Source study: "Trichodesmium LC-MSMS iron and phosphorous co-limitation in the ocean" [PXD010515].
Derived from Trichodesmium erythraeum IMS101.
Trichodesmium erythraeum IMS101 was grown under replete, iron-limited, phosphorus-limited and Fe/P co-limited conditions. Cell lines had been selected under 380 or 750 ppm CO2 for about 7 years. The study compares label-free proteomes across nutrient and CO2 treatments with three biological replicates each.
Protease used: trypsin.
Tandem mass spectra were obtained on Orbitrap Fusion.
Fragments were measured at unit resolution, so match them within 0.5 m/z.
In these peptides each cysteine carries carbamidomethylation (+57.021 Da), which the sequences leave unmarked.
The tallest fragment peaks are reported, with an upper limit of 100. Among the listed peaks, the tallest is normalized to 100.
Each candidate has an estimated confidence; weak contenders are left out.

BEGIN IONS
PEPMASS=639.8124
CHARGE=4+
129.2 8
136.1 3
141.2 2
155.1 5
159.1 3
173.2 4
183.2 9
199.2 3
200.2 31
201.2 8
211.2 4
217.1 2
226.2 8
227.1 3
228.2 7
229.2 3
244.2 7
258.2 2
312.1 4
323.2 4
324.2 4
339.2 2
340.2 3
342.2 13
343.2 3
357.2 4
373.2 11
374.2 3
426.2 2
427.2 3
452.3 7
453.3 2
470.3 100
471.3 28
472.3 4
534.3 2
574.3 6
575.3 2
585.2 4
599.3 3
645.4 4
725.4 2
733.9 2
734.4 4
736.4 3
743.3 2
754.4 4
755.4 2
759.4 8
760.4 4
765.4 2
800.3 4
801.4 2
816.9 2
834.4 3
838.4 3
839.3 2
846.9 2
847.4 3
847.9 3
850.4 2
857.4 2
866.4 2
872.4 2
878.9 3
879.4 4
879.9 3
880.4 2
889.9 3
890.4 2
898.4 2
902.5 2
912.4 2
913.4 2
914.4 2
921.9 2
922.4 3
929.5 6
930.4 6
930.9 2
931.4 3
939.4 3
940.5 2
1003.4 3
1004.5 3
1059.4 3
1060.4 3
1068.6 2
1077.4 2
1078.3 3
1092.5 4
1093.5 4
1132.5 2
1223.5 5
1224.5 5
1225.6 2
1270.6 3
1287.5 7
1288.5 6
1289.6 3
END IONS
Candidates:
* NLESIDKPIYNHETGM[Oxidation]IDPPEK	confident
Mods: oxidation on M16
Mass error: -0.3 ppm
Share of listed intensity explained: 42%
Bonds covered: 9 of 21
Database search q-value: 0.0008
Observed mass: 2555.220 Da
Residues the ladder does not order: N1-L2, S4-K7, P8-N11, H12-E13, G15-I17, P20-K22
Interpreted peaks: y3 = 373.2; y4 = 470.3; y5 = 585.2; y8 = 902.5; y9 = 1003.4; b2 = 228.2; b3 = 357.2; b7 = 800.3; b11 = 1287.5; a2 = 200.2; immonium Y = 136.1; y3+i = 374.2; y4+i = 471.3; b7+i = 801.4; b11+i = 1288.5